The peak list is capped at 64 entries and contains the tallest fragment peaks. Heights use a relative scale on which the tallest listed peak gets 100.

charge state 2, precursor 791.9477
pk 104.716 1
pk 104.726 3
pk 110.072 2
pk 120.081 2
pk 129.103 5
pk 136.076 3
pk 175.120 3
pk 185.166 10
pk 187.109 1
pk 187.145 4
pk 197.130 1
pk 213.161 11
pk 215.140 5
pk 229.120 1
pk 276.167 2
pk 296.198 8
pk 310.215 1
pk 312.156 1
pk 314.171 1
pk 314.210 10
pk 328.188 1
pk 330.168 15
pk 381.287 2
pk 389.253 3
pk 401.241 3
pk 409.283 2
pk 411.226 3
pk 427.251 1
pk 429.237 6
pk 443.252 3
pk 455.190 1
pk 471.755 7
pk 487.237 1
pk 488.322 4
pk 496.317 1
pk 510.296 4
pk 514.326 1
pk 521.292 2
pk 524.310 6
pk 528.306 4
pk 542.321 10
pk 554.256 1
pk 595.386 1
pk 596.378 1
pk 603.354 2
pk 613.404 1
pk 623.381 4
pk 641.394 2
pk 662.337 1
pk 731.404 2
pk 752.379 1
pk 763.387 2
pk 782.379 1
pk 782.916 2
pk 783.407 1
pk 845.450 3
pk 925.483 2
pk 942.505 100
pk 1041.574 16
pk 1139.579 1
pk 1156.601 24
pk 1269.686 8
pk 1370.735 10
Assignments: 175.120 (y1), 185.166 (a2), 187.145 (int. LT-CO), 197.130 (int. VP), 213.161 (b2), 215.140 (int. LT), 229.120 (int. LD), 276.167 (y2), 296.198 (b3-H2O), 312.156 (int. DVP), 314.210 (b3), 328.188 (int. LDV), 330.168 (int. TLD), 389.253 (y3), 409.283 (b4-H2O), 429.237 (int. TLDV), 443.252 (int. LTLD), 455.190 (int. PNQD), 471.755 (y8^2), 488.322 (y4), 514.326 (a5), 521.292 (y9^2), 524.310 (b5-H2O), 542.321 (b5), 554.256 (int. PNQDV), 603.354 (y5), 623.381 (b6-H2O), 641.394 (b6), 731.404 (y6), 845.450 (y7), 925.483 (y8-NH3), 942.505 (y8), 1041.574 (y9), 1139.579 (y10-NH3), 1156.601 (y10), 1269.686 (y11), 1370.735 (y12)
Candidate peptides:
1. VLTLDVPNQDVITR (high)
Modified residues: none; Elemental formula: C69H119N19O23; Monoisotopic mass: 1581.8726 Da; Precursor error: +5.2 ppm; Explained intensity: 85%; Protein: SPFH domain/Band 7 family protein (DVU_3355, Q725R9); Protein positions: 61-74; Residues the ladder does not order: V1-L2

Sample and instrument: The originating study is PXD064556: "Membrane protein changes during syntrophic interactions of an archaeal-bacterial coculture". Species listed for the study: Nitratidesulfovibrio vulgaris str. Hildenborough and Methanococcus maripaludis S2. Digested with trypsin. For these measurements the instrument was Orbitrap Exploris 480 and fragmentation was done by HCD.